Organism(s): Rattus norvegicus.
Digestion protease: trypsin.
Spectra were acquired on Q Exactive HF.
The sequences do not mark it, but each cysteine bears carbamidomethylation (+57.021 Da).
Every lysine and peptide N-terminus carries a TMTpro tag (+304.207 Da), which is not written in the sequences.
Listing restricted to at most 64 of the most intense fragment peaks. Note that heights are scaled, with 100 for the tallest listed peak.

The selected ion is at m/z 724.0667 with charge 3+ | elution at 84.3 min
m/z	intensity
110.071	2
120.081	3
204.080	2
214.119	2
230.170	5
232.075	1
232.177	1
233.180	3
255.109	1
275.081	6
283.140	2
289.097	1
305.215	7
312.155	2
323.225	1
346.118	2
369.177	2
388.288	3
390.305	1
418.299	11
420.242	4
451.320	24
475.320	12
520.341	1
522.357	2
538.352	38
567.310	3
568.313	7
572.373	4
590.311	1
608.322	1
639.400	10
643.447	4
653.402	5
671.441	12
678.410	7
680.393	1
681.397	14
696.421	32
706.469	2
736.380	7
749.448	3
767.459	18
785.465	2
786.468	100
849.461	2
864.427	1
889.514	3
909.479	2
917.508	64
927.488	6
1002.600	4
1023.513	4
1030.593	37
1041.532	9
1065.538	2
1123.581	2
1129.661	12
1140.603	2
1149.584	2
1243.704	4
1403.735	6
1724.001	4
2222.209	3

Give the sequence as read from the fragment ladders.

The neutral mass is 2169.178 Da for the 3+ precursor at m/z 724.0667.

We read the y series from the C-terminus, starting from water plus a proton (19.018):
y1 451.320: +432.302 = K(+304.21)
y2 538.352: +87.032 = S
y3 639.400: +101.048 = T
y4 696.421: +57.021 = G
y5 767.459: +71.038 = A
y6 927.488: +160.029 = C(+57.02)
y7 1041.532: +114.044 = N
y8 1140.603: +99.071 = V
The whole peptide (MH+) lies 1029.58 above the last y ion, matching a gap, not read here

b ions read from the N-terminal end; the starting point is a proton (1.007):
b1 418.299: +417.292 = L/I with the terminal +304.21
b2 475.320: +57.021 = G
b3 572.373: +97.053 = P
b4 671.441: +99.068 = V
b5 786.468: +115.027 = D
b6 917.508: +131.040 = M
b7 1030.593: +113.085 = L/I
b8 1129.661: +99.068 = V
b9 1243.704: +114.043 = N
b10 1403.735: +160.031 = C(+57.02)

Match = LGPVDMLVNCAGTSK, mass (calc.) = 2169.178 Da. Note that the steps do not separate L from I.

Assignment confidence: secure
Peak assignments: 204.080 CA-28 internal | 214.119 VN internal | 232.075 CA internal | 275.081 NC internal | 289.097 CAG internal | 305.215 intact tag | 312.155 PVD internal | 346.118 NCA internal | 369.177 GPVD internal | 390.305 a1 | 418.299 b1 | 451.320 y1 | 475.320 b2 | 520.341 y2-18 | 538.352 y2 | 572.373 b3 | 639.400 y3 | 643.447 a4 | 671.441 b4 | 678.410 y4-18 | 696.421 y4 | 749.448 y5-18 | 767.459 y5 | 786.468 b5 | 889.514 a6 | 909.479 y6-18 | 917.508 b6 | 927.488 y6 | 1002.600 a7 | 1023.513 y7-18 | 1030.593 b7 | 1041.532 y7 | 1123.581 y8-17 | 1129.661 b8 | 1140.603 y8 | 1243.704 b9 | 1403.735 b10